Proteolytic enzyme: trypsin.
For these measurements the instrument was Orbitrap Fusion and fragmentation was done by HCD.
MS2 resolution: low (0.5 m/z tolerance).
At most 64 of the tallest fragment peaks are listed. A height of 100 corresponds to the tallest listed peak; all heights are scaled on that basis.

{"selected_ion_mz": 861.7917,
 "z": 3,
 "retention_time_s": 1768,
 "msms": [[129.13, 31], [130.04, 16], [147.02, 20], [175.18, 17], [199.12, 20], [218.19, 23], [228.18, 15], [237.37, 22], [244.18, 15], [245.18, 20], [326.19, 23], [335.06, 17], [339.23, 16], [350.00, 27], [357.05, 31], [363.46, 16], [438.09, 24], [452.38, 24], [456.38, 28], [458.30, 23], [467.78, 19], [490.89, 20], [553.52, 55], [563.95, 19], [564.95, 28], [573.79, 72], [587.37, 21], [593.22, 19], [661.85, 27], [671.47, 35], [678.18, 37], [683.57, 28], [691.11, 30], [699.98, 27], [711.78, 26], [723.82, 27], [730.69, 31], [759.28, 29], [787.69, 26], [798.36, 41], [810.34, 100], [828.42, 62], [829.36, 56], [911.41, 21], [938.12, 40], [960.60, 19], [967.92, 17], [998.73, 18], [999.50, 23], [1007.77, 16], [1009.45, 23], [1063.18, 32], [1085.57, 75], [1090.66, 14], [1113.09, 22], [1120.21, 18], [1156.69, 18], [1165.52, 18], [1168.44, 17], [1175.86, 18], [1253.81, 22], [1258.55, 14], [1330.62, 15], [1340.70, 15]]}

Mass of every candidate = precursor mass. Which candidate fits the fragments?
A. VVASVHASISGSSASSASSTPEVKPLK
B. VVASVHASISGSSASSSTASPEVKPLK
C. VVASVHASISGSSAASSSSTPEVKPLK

A, i.e. VVASVHASISGSSASSASSTPEVKPLK.

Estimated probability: 99%
Fragment matches: 147.02 = y1 | 810.34 = y7 | 911.41 = y8 | 1085.57 = y10 | 1156.69 = y11 | 1330.62 = y13 | 573.79 = y18+++ | 960.60 = y20++ | 199.12 = b2 | 593.22 = b6 | 1340.70 = b15 | 661.85 = b15-H2O++ | 357.05 = y3 or b4 | 456.38 = y8++ or b5